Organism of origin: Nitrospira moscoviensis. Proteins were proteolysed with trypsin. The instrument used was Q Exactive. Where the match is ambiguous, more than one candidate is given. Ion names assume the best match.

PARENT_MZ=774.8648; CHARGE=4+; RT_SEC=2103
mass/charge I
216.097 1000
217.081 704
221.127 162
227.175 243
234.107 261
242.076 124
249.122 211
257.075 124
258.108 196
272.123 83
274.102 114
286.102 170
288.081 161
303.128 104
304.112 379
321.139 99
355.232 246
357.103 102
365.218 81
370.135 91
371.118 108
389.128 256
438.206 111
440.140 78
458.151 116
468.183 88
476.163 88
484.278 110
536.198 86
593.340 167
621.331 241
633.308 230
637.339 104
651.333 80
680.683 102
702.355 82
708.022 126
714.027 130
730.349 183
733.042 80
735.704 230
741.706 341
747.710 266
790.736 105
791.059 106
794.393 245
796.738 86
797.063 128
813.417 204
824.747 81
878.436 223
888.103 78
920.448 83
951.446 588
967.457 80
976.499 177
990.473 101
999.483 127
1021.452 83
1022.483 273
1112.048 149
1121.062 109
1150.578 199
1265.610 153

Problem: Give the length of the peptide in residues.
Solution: The peptide has 30 residues.

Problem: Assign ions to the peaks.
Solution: y2 +QS 234.107 | y3 +S 321.139 | b2 +LI 227.175 | b3 +Q 355.232 | b4 +E 484.278 | b5 +H 621.331 | b9 951.446 | b10 +A 1022.483 | b11 +K 1150.578 | b12 +N(deam) 1265.610 | b12²⁺ 633.308 | b14²⁺ +GH 730.349 | b15²⁺ +K 794.393 | b17²⁺ +PA 878.436 | b19²⁺ +PV 976.499 | b19³⁺ 651.333 | b21³⁺ +ST 714.027 | b22²⁺ +T 1121.062 | b22³⁺ 747.710 | b23³⁺ +F 796.738 | y2-H2O 216.097 | y2-NH3 217.081 | y3-H2O 303.128 | y3-NH3 304.112 | y5-NH3 476.163 | b22-H2O²⁺ 1112.048 | a5 593.340 | int TF-CO 221.127 | int TF 249.122 | int QE 258.108 | int ASD 274.102 | int DGD 288.081 | int PAPV 365.218 | int TDGD 389.128 | int KN(deam)GH 438.206

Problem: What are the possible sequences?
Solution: LIQEHGASDAKN(deam)GHKPAPVSTTFTDGDSQS
ID confidence: high, 95%